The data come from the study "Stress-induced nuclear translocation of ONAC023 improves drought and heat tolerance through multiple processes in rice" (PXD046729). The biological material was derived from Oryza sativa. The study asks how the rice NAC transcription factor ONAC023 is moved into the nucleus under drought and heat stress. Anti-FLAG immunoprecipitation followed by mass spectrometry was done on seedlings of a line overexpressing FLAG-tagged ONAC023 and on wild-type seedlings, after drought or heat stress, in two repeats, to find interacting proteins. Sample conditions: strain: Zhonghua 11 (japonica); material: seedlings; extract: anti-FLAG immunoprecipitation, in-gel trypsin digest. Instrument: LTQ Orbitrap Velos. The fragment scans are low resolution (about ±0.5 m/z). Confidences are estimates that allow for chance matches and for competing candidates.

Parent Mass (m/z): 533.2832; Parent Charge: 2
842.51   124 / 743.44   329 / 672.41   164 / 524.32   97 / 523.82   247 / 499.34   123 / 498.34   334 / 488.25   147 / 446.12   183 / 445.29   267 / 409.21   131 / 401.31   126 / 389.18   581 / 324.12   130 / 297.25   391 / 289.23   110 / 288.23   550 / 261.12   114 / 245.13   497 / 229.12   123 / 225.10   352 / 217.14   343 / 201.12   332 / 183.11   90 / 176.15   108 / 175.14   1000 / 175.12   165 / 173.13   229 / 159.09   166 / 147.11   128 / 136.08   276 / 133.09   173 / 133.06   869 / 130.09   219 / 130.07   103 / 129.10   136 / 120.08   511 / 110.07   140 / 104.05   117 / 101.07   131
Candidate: unassigned
Neutral mass: 1064.552 Da